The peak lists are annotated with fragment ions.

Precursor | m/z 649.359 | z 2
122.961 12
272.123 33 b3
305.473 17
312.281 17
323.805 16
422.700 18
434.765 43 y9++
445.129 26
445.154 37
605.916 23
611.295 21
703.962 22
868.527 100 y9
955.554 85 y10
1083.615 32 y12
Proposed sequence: DVGASPGGNLIVAK
Confidence: 90%
Modified residues: none
Chemical formula: C56H96N16O19
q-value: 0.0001
Observed mass: 1296.703 Da

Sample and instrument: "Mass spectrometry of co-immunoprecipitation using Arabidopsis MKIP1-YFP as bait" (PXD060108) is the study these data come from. Sample source (organism): Arabidopsis thaliana. Soluble leaf proteins immunoprecipitated with anti-YFP µMACS beads; TCA precipitation, microwave trypsin digestion, optional Phoenix cleanup; nanoAcquity C18 90-min gradient, Q Exactive DDA top12 HCD; MaxQuant. Sample conditions: strain: Col-0; extract: anti-YFP co-immunoprecipitate. Proteolysis: trypsin. Note that the instrument was Q Exactive. Fragment m/z values are singly charged equivalents where a charge could be assigned, and as recorded otherwise.